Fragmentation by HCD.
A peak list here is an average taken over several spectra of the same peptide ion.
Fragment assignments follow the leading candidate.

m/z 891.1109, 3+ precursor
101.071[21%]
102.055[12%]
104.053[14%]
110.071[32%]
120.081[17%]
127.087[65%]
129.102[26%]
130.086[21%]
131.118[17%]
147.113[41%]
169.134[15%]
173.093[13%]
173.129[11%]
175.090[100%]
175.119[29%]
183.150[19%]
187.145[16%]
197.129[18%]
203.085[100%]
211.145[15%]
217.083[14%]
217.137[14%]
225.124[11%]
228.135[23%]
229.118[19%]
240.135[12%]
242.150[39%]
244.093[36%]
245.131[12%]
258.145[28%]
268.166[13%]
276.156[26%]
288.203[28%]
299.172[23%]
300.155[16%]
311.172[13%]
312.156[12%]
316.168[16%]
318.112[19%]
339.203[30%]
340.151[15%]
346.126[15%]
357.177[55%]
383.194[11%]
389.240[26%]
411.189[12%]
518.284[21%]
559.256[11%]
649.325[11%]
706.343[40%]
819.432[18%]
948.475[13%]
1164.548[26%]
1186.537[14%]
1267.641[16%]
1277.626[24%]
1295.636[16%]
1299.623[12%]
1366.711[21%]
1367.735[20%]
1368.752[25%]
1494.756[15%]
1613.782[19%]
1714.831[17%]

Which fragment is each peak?
imm(Q) 101.07; imm(E) 102.06; imm(M) 104.05; y1-H2O+ 129.10; y1-NH3+ 130.09; y1+ 147.11; a2+ 175.09; b2+ 203.09; y2-H2O+ 258.15; y2+ 276.16; internal EIG 300.16; b3+ 316.17; internal GME 318.11; internal SEE 346.13; y3+ 389.24; y4+ 518.28; y5+ 649.33; y6+ 706.34; y7+ 819.43; y8+ 948.48; y10+ 1164.55; a13+ 1267.64; y11+ 1277.63; b13+ 1295.64

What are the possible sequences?
AMLQDIATLTGGTVISEEIGMELEK and a sodium ion in place of a proton (+21.982 Da), position not fixed by the fragments
Match confidence: almost certain, 99%

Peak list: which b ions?
b2, b3 and b13.